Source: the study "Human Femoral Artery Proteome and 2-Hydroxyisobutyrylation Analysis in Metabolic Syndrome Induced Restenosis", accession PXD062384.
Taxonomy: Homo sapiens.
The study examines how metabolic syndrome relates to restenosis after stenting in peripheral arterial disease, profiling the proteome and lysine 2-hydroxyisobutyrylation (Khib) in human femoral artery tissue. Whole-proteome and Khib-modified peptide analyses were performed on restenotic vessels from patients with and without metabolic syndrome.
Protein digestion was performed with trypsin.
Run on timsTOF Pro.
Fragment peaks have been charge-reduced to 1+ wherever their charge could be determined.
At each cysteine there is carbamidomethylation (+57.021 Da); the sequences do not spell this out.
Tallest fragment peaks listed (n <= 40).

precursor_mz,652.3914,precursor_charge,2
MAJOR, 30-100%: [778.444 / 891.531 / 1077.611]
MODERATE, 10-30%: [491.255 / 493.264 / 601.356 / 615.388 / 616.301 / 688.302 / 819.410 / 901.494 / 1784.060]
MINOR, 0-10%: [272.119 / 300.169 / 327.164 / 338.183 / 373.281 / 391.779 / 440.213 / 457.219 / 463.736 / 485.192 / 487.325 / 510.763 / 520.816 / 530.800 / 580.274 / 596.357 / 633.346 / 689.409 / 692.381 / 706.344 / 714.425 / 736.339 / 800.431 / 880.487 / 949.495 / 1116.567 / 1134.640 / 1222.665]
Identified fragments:
internal-IW 300.169
y3 373.281
y4 487.325
y8-NH3 2+ 530.800
y5 615.388
b5 689.409
y6 778.444
b6-NH3 800.431
y7 891.531
y8 1077.611
Candidates, best first:
1. LIWLYQNLIK 0.99
Modified residues: none | Elemental formula: C65H102N14O14 | Theoretical neutral mass: 1302.7700 Da | Precursor mass error: -1.3 ppm | Species: Homo sapiens